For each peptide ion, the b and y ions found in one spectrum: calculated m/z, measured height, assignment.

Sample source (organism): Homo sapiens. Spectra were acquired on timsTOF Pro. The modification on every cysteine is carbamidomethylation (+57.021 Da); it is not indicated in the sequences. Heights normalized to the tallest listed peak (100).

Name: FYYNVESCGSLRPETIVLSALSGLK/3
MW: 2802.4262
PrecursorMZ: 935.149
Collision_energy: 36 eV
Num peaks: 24
311.139 71 b2
474.202 23 b3
588.245 39 b4
664.395 39 y13^2
675.404 84 y7
687.314 43 b5
738.832 77 b12^2
742.446 77 y14^2
788.488 21 y8
816.356 11 b6
871.015 54 y17^2
887.556 28 y9
951.030 53 y18^2
994.546 13 y19^2
1008.480 34 b17^2
1059.067 100 y20^2
1063.419 25 b8
1101.688 34 y11
1108.601 32 y21^2
1165.623 32 y22^2
1207.472 25 b10
1247.155 54 y23^2
1327.783 39 y13
1329.168 11 b24^2

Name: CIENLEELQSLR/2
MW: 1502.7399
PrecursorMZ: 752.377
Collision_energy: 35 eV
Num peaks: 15
375.235 64 y3
403.165 100 b3
503.294 44 y4
517.208 54 b4
616.378 72 y5
630.292 67 b5
745.420 31 y6
874.463 56 y7
888.377 54 b7
987.547 44 y8
1001.461 81 b8
1101.590 54 y9
1129.519 81 b9
1230.632 61 y10
1343.717 15 y11

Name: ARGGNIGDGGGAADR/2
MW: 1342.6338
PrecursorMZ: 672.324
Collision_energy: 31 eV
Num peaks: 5
603.284 74 y7
741.364 35 b8
775.333 60 y9
1116.503 100 y13
1169.529 67 b14

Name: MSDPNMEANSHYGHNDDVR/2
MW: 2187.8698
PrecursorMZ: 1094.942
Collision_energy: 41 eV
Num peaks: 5
618.284 73 y5
755.343 58 y6
805.286 68 b7
812.365 15 y7
1199.519 100 y10